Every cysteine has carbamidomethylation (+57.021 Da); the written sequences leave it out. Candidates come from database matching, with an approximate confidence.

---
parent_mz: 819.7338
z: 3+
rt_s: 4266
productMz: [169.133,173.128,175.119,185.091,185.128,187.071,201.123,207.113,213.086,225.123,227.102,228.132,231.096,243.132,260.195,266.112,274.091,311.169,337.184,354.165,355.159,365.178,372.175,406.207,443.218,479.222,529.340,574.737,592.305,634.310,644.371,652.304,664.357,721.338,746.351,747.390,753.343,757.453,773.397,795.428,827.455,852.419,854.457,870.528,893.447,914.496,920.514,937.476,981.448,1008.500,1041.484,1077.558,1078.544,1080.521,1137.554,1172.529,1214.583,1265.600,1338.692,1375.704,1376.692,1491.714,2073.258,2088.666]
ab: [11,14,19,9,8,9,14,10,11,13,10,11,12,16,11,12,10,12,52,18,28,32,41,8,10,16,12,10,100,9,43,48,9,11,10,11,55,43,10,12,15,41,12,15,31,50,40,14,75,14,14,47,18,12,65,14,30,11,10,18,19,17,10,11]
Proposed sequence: [+42.0106]-QGPVNLLSDPEQGVEVTGQYER
Probability correct: 0.90
Monoisotopic mass: 2456.1819 Da
Precursor error: -1.0 ppm
Bonds covered: 9 of 21
Taxon: Homo sapiens
Peak annotations: 175.12 = y1, 311.17 = int PVN, 355.16 = int PEQ, 406.21 = b4-H2O, 634.31 = b6-NH3, 652.30 = y5, 746.35 = y13++, 747.39 = b7-NH3, 753.34 = y6, 852.42 = y7, 981.45 = y8, 1008.50 = y18-H2O++, 1080.52 = y9, 1137.55 = y10, 1265.60 = y11, 1491.71 = y13

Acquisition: Taxonomy: Homo sapiens. Sample details: material: urine; method: MStern blot, Q Exactive, 75 min gradient, DDA. Proteins were digested with trypsin. The fragmentation method was HCD.